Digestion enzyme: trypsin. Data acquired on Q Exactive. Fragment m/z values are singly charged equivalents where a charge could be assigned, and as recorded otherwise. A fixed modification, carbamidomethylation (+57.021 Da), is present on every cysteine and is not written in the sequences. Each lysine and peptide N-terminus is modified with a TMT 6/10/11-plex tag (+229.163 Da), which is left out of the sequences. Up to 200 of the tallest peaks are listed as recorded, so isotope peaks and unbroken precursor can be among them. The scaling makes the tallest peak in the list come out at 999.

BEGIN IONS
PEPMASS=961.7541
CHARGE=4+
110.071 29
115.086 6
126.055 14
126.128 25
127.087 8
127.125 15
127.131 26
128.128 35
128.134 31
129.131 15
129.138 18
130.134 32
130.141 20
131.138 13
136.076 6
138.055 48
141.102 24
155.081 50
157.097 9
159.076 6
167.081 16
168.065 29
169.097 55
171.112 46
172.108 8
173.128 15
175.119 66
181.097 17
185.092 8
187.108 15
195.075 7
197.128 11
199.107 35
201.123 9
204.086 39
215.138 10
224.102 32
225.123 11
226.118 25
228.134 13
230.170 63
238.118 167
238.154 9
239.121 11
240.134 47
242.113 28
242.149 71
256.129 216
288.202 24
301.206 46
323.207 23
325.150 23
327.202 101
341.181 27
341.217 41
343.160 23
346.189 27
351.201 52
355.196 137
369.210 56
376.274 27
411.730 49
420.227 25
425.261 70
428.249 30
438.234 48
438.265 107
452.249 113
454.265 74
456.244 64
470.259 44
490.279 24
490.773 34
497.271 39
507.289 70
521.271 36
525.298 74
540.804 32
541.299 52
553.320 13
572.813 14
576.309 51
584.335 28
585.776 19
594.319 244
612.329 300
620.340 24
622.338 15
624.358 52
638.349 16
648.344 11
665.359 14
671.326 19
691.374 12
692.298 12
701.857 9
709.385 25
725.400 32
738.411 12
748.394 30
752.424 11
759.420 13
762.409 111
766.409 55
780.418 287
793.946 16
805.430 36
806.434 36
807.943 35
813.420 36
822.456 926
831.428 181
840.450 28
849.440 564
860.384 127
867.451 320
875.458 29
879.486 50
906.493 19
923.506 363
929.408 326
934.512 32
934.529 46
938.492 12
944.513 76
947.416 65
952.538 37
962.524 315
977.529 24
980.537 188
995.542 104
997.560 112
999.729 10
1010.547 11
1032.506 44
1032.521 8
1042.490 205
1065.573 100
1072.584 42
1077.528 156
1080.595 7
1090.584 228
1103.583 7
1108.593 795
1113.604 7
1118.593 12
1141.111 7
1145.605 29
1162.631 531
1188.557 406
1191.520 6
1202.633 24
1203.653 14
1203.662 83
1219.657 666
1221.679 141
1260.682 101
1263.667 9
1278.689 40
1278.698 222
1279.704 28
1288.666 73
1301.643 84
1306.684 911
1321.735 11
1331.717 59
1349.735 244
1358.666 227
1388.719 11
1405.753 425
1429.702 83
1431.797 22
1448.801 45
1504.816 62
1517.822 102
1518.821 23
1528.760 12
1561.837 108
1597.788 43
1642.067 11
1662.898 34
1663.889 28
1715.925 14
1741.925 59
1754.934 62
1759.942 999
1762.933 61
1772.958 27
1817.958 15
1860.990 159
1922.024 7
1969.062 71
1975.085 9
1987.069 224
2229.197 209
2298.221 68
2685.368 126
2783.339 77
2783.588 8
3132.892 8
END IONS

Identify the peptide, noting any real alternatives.
AHSSPASLQLGAVS(ph)PGTLTPTGVVSGPAATPTAQHLR - secure

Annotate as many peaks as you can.
y1 175.119, y2 288.202, y3 425.261, y4 553.320, y5 624.358, y6 725.400, y7 822.456, y7^2+ 411.730, y8 923.506, y10 1065.573, y11 1162.631, y12 1219.657, y13 1306.684, y14 1405.753, y15 1504.816, y16 1561.837, y17 1662.898, y18 1759.942, y19 1860.990, y23 2229.197, b1 301.206, b2 438.265, b3 525.298, b4 612.329, b5 709.385, b5^2+ 355.196, b6 780.418, b7 867.451, b8 980.537, b8^2+ 490.773, b9 1108.593, b10 1221.679, b11 1278.698, b12 1349.735, b13 1448.801, y7-NH3 805.430, y11-NH3 1145.605, y11-H2O^2+ 572.813, y12-NH3 1202.633, y13-H2O 1288.666, y14-NH3 1388.719, y18-H2O 1741.925, y24-H3PO4 2298.221, b3-H2O 507.289, b4-H2O 594.319, b5-H2O 691.374, b5-H2O^2+ 346.189, b6-H2O 762.409, b7-H2O 849.440, b9-H2O 1090.584, b10-H2O 1203.662, b11-H2O 1260.682, b12-H2O 1331.717, b14-H3PO4 1517.822, b14-H2O 1597.788, b14-H3PO4^2+ 759.420, b15-H3PO4^2+ 807.943, b17-H3PO4 1772.958, b19-H3PO4 1987.069, a4 584.335, a6 752.424, a8 952.538, a9 1080.595, a12 1321.735, int. PG-CO 127.087, int. PA-CO 141.102, int. PG 155.081, int. GV 157.097, int. AS 159.076, int. SP-H2O 167.081, int. PA 169.097, int. LG 171.112, int. SL-CO 173.128, int. TP-H2O 181.097, int. SP 185.092, int. VS 187.108, int. TL-H2O 197.128, int. TP 199.107, int. SL 201.123, int. TL 215.138, int. SGP-H2O 224.102, int. GPA 226.118, int. GAV 228.134, int. SPA-H2O 238.118, int. PAA 240.134, int. SGP 242.113, int. LQ 242.149, int. SPA 256.129, int. VSGP 341.181, int. LGAV 341.217, int. SSPA 343.160, int. PASL 369.210, int. PAATP 438.234, int. PTGVV 454.265, int. PGTLT 470.259, int. PASLQ 497.271, int. PTGVVS 541.299, int. PTAQHL 648.344, imm. H 110.071, intact tag 230.170, tag reporter 126.128, tag reporter 127.125, tag reporter 127.131, tag reporter 128.128, tag reporter 128.134, tag reporter 129.131, tag reporter 129.138, tag reporter 130.134, tag reporter 130.141, tag reporter 131.138, int. SPA-H2O 13C 239.121, y7-NH3 13C 806.434, b11 13C 1279.704, b14-H3PO4 13C 1518.821, y17 13C 1663.889